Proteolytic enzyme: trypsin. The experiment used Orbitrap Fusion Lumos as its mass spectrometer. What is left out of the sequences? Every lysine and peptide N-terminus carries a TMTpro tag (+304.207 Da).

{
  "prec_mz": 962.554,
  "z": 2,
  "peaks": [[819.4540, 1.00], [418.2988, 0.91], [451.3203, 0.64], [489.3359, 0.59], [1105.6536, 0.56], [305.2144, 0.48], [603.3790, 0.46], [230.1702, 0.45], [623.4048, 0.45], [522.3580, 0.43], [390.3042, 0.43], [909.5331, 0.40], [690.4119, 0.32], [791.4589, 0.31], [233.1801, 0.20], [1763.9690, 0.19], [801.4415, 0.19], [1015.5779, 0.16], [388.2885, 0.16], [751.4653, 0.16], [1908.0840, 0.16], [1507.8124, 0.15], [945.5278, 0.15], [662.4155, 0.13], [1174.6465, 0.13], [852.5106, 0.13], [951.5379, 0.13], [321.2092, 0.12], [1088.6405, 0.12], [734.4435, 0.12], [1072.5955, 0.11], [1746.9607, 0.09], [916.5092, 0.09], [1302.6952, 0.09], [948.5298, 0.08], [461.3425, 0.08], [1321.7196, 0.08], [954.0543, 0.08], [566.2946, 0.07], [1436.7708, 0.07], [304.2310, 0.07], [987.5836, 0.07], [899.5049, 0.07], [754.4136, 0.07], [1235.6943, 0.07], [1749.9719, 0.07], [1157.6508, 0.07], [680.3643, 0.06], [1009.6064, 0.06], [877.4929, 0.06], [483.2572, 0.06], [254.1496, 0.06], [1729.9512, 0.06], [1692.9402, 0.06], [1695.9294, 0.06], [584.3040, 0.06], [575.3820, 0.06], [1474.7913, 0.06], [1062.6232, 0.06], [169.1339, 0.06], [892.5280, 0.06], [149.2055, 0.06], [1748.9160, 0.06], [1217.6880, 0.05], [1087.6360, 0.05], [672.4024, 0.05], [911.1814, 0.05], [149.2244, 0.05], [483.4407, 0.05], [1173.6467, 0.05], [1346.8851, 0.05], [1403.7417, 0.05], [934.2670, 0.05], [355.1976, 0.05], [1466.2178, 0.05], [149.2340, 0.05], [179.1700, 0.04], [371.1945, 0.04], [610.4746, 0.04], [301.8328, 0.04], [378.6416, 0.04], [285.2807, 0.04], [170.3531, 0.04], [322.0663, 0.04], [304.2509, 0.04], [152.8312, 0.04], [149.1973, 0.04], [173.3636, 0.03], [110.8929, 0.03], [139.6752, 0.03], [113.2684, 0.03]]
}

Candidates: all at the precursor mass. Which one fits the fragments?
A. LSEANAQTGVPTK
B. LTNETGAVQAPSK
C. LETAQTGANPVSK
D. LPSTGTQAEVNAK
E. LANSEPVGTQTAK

Answer E: LANSEPVGTQTAK.

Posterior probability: 99%
Labelled peaks: 451.32 -> y1 +K, 522.36 -> y2 +A, 623.40 -> y3 +T, 751.47 -> y4 +Q, 852.51 -> y5 +T, 909.53 -> y6 +G, 1105.65 -> y8 +PV, 1321.72 -> y10 +SE, 418.30 -> b1 +L, 489.34 -> b2 +A, 603.38 -> b3 +N, 690.41 -> b4 +S, 819.45 -> b5 +E, 916.51 -> b6 +P, 1015.58 -> b7 +V, 1072.60 -> b8 +G, 1173.65 -> b9 +T, 734.44 -> y4-NH3, 1087.64 -> y8-H2O, 672.40 -> b4-H2O, 801.44 -> b5-H2O, 390.30 -> a1, 461.34 -> a2, 575.38 -> a3, 662.42 -> a4, 791.46 -> a5, 987.58 -> a7, 254.15 -> PVG internal, 355.20 -> PVGT internal, 483.26 -> PVGTQ internal, 584.30 -> PVGTQT internal, 305.21 -> cleaved tag